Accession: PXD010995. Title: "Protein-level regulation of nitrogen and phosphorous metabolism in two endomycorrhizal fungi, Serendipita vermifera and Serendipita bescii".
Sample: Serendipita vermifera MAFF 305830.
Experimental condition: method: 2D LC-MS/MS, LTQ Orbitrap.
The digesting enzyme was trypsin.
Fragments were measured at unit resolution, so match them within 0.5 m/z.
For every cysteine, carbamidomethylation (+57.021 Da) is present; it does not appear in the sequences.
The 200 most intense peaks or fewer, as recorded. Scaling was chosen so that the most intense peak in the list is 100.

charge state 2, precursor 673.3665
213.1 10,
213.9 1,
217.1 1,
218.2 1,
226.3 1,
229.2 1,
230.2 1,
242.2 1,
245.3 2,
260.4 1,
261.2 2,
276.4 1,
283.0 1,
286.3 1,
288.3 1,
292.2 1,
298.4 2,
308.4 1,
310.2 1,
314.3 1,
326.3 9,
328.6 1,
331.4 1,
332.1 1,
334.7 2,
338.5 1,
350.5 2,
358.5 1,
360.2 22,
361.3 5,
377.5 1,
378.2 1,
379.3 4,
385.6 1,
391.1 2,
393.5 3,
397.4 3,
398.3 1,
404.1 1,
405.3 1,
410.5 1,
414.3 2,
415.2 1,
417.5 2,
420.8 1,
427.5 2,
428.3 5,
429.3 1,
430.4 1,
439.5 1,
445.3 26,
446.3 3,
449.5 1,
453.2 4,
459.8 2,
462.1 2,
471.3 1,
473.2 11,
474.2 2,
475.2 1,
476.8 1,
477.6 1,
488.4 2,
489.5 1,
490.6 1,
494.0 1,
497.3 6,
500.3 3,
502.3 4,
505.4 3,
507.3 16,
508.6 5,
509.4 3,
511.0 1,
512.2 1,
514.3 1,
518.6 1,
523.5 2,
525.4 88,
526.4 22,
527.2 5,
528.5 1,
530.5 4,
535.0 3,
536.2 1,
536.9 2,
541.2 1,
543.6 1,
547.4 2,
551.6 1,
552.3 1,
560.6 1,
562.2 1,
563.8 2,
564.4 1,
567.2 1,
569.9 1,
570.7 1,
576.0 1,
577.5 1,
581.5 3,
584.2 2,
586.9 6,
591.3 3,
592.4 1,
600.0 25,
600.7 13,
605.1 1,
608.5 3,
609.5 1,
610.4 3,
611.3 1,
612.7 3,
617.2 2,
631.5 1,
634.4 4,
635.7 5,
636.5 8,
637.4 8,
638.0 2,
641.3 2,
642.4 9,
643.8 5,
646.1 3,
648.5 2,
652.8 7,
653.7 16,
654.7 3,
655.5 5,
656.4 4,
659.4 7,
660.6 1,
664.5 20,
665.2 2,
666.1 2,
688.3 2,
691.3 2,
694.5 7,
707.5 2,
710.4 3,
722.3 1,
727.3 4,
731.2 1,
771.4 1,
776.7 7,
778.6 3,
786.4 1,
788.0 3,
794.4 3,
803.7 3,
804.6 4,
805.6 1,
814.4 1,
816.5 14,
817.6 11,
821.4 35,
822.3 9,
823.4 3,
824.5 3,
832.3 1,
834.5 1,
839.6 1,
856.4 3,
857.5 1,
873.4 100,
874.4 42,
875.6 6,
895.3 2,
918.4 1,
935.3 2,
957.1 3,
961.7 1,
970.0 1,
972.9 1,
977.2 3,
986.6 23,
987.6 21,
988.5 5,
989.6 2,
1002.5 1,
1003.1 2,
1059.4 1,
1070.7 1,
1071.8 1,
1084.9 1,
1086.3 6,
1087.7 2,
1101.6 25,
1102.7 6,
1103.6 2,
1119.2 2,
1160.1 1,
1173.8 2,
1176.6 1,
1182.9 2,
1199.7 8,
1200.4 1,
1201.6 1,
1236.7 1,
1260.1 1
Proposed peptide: FPDIGYQPPALK (almost certain, 99%)
Elemental formula: C65H96N14O17; Calculated mass: 1344.7078 Da; Bonds covered: 9 of 11; Protein match: glucan endo-1,3-beta-D-glucosidase (M408DRAFT_328467, A0A0C2XM67); Protein positions: 39-50; Taxon: Serendipita vermifera; Neutral mass: 1344.718 Da; Order not fixed by the main ion series: P9-L11
What each peak is:
873.4 y8
525.4 y5
874.4 y8 M+1
821.4 b7
445.3 a4
1101.6 y10
600.0 y11++
986.6 y9
360.2 b3
526.4 y5 M+1
664.5 prec-H2O++
653.7 y6
507.3 y5-H2O
816.5 y7
473.2 b4
822.3 b7 M+1
636.5 y6-NH3
1199.7 b11
1102.7 y10 M+1
361.3 b3 M+1
428.3 y4
502.3 a5
654.7 y6 M+1
474.2 b4 M+1
429.3 y4 M+1